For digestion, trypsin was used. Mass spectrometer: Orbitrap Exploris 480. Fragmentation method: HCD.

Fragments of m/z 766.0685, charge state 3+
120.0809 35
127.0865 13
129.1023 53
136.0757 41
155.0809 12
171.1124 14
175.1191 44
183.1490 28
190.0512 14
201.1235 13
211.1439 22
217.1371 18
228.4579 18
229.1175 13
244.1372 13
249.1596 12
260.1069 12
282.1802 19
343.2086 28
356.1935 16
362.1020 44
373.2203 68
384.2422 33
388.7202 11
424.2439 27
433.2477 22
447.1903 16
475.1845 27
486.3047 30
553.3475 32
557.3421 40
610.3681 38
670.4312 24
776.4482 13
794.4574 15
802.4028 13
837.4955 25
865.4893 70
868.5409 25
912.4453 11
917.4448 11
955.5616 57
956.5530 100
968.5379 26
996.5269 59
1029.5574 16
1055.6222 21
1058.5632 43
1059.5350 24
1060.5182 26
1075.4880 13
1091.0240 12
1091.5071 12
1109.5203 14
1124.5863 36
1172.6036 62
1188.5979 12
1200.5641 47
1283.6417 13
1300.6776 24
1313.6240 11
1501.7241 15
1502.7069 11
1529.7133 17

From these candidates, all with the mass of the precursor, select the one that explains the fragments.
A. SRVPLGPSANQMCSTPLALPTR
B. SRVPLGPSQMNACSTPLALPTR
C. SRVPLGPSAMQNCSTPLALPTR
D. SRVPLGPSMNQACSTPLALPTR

C fits best.

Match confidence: near certain, 99%
Ions assigned:
internal GP-CO: 127.0865
internal GP: 155.0809
internal LG: 171.1124
y1: 175.1191
internal PL-CO: 183.1490
internal PL: 211.1439
b2: 244.1372
internal MQ: 260.1069
internal PLA: 282.1802
b3: 343.2086
y3-NH3: 356.1935
y3: 373.2203
y7++: 384.2422
b8-H2O++: 388.7202
b9-H2O++: 424.2439
b9++: 433.2477
y4: 486.3047
b5: 553.3475
y5: 557.3421
b6: 610.3681
y6: 670.4312
b8-H2O: 776.4482
b8: 794.4574
a9: 837.4955
b9: 865.4893
y9: 955.5616
a10: 968.5379
b10: 996.5269
y10: 1058.5632
b11: 1124.5863
y11: 1172.6036
y12-NH3: 1283.6417
y12: 1300.6776
a15: 1501.7241
b15: 1529.7133